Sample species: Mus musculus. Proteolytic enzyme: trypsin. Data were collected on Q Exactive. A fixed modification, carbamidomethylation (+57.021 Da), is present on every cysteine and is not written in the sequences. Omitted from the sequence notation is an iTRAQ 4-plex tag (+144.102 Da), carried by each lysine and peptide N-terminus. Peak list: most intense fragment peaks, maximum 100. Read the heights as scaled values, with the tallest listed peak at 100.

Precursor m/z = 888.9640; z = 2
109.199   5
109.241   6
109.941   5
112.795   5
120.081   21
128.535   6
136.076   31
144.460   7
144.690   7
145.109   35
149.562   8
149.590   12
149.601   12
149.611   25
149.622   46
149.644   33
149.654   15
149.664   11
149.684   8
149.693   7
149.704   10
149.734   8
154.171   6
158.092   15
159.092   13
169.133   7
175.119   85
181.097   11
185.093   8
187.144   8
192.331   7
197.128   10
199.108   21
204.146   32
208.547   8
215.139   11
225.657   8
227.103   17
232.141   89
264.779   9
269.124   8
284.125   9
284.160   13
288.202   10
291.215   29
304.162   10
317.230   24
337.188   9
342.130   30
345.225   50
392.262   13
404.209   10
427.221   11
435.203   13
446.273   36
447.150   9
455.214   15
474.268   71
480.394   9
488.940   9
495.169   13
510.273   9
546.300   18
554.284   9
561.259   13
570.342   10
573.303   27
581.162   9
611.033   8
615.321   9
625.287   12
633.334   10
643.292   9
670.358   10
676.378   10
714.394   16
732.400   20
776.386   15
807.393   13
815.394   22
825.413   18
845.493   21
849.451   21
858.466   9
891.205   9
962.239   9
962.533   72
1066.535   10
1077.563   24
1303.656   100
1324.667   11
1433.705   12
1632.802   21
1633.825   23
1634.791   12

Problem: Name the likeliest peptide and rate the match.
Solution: SLEPEDLSTILMER
Confidence: 0.99
Lower-ranked matches: n/a

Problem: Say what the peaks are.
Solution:
* 145.109 = tag ion
* 158.092 = y1-NH3+
* 175.119 = y1+
* 204.146 = a1+
* 232.141 = b1+
* 304.162 = y2+
* 317.230 = a2+
* 342.130 = internal PED
* 345.225 = b2+
* 435.203 = y3+
* 446.273 = a3+
* 455.214 = internal PEDL
* 474.268 = b3+
* 643.292 = internal PEDLST
* 815.394 = b6+
* 849.451 = y7+
* 962.533 = y8+
* 1077.563 = y9+
* 1303.656 = y11+

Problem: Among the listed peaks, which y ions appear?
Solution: y1, y2, y3, y7, y8, y9 and y11.